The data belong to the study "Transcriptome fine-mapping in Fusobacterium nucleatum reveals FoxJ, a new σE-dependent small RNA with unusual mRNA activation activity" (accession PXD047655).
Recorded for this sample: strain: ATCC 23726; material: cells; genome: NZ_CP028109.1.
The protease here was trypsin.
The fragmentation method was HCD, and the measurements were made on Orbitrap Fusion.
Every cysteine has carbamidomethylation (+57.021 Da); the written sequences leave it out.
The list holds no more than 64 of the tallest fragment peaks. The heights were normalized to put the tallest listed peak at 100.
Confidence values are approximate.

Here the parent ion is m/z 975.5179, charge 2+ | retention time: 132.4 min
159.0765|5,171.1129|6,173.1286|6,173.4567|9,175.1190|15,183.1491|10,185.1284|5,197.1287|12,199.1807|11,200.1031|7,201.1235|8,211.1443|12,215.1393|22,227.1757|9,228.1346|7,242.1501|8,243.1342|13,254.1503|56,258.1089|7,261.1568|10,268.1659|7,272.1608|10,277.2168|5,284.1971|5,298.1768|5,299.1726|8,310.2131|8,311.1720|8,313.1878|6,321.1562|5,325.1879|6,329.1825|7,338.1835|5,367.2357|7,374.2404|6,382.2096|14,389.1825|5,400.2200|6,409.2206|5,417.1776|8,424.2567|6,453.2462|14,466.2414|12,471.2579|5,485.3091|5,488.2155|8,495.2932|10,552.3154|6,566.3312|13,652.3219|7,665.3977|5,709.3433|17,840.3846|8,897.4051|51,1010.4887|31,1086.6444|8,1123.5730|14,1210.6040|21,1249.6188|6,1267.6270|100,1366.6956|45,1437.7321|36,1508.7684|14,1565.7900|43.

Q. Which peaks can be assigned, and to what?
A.
159.0765 → b2
171.1129 → internal IG
173.1286 → internal SL-CO
175.1190 → y1
197.1287 → internal TL-H2O
199.1807 → internal LI-CO
200.1031 → internal GAA
201.1235 → internal SL
215.1393 → internal TL
227.1757 → internal LI
228.1346 → internal AVG
242.1501 → internal IGA
254.1503 → b3-H2O
272.1608 → b3
284.1971 → internal LIG
299.1726 → internal GAAV
313.1878 → internal IGAA
321.1562 → y2-NH3
338.1835 → y2
367.2357 → b4-H2O
409.2206 → y3
424.2567 → b5-H2O
466.2414 → y4
495.2932 → b6-H2O
566.3312 → b7-H2O
652.3219 → y5
665.3977 → b8-H2O
709.3433 → y6
840.3846 → y7
897.4051 → y8
1010.4887 → y9
1123.5730 → y10
1210.6040 → y11
1249.6188 → y12-H2O
1267.6270 → y12
1366.6956 → y13
1437.7321 → y14
1508.7684 → y15
1565.7900 → y16

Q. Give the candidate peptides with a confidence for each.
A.
1. GTLIGAAVGSLLGMGWGAYR | 0.99

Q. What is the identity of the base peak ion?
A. That peak, m/z 1267.6270, is y12: the last 12 residues (GSLLGMGWGAYR), charge 1+.

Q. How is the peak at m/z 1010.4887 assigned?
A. m/z: 1010.4887 | Ion: y9 | Description: the last 9 residues (LGMGWGAYR), charge 1+